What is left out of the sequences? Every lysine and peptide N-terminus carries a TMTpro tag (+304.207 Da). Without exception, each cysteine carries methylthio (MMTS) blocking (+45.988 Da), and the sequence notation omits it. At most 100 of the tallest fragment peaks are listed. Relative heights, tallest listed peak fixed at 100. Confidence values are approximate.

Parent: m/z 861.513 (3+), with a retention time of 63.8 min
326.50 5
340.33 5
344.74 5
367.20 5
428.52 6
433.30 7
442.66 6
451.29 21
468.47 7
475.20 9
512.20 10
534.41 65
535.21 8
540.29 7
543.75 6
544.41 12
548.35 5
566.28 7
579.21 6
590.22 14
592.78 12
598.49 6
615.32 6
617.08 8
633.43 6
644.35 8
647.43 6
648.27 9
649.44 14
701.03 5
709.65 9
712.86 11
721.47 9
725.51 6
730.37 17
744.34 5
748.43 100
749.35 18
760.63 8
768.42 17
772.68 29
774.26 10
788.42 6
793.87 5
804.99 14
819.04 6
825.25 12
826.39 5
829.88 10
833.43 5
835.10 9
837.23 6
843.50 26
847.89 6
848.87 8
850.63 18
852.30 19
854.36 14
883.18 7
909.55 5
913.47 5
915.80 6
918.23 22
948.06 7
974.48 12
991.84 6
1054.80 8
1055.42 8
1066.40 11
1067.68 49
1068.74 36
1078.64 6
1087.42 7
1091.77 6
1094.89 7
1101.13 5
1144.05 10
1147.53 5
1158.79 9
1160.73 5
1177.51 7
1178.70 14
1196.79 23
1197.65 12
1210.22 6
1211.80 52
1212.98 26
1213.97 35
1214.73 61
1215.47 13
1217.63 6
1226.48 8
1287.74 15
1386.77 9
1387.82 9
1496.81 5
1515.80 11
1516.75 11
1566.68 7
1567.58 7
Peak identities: 451.29 y_1, 1067.68 y_4, 1196.79 y_5, 712.86 y_7 2+, 804.99 y_9 2+, 918.23 y_11 2+, 1054.80 y_14 2+, 475.20 b_2, 649.44 b_4, 974.48 b_7, 1158.79 b_9, 1287.74 b_10, 644.35 b_10 2+, 1386.77 b_11, 1515.80 b_12, 850.63 b_14 2+, 433.30 y_1-H2O, 1178.70 y_5-H2O, 730.37 b_5-H2O, 534.41 a_3, 544.41 b_8 2+ or b_3-H2O, 748.43 b_5 or y_8 2+, 1068.74 y_4 M+1, 1197.65 y_5 M+1, 1387.82 b_11 M+1, 1516.75 b_12 M+1
Putative IDs:
- GLSSVPEIAEVEPSKK [secure, 99%]
Modified residues: only the fixed ones | Chemical formula: C97[13C]21H199N21[15N]6O35 | Intensity explained: 42% | Backbone bonds with an ion: 10 of 15 | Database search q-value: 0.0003 | Source protein: Microtubule-associated protein 2 (MAP2, P11137) | Species: Homo sapiens | Order taken from the database: G1-L2, P6-E7, I8-A9, P13-S14

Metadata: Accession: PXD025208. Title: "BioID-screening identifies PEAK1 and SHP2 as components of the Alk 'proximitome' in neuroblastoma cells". Organism of origin: Homo sapiens. The sample: strain: neuroblastoma cell line expressing inducible ALK-BirA*; material: cells; extract: streptavidin pull-down of biotinylated proteins. The digesting enzyme was trypsin. Spectra from Orbitrap Fusion Lumos, fragmentation method CID. Fragment tolerance: 0.5 m/z.